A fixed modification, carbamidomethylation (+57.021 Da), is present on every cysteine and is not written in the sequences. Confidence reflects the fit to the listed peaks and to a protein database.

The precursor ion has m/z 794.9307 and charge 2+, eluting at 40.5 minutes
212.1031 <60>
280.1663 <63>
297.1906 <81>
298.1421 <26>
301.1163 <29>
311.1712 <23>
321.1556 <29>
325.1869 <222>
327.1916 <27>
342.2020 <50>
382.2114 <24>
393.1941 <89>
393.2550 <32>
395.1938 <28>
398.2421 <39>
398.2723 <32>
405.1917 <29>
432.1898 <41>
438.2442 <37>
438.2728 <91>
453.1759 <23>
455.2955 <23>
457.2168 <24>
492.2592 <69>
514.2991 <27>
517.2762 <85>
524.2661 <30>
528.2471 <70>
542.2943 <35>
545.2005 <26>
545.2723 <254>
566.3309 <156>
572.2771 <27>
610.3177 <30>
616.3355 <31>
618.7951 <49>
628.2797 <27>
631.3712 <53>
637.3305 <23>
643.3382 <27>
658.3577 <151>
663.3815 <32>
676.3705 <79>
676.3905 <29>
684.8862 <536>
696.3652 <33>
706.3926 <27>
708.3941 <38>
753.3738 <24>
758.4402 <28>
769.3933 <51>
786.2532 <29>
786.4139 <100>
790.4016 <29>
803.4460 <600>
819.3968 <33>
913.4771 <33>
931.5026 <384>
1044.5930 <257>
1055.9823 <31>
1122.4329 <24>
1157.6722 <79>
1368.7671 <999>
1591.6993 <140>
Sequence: GYPNIIQPTLVMSR (99%)
Molecular formula: C71H117N19O20S
Calculated mass: 1587.8443 Da
Mass error: +1.6 ppm
Bonds covered: 8 of 13
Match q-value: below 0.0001
Source protein: ABC-type transporter, permease component (CCNA_02172, A0A0H3C964)
Protein positions: 200-213
Order not fixed by the main ion series: G1-Y2, P3-N4, T9-L10, M12-R14
Assigned peaks: y12 1368.77 | y7 803.45 | y12^2+ 684.89 | y8 931.50 | y9 1044.59 | b5 545.27 | internal PNI 325.19 | internal PNIIQ 566.33 | b6 658.36 | b7 786.41 | internal PNII 438.27 | y3 393.19 | a5 517.28 | y10 1157.67 | y12-17^2+ 676.37 | b5-17 528.25 | y4 492.26 | internal PN 212.10 | b7-17 769.39 | b4 432.19 | internal PNIIQP 663.38 | y6 706.39

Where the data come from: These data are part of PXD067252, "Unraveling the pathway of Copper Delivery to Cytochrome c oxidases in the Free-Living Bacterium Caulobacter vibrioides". Source species: Caulobacter vibrioides NA1000. Sample details: strain: NA1000; material: whole cells. For digestion, trypsin was used. Source instrument: timsTOF Pro.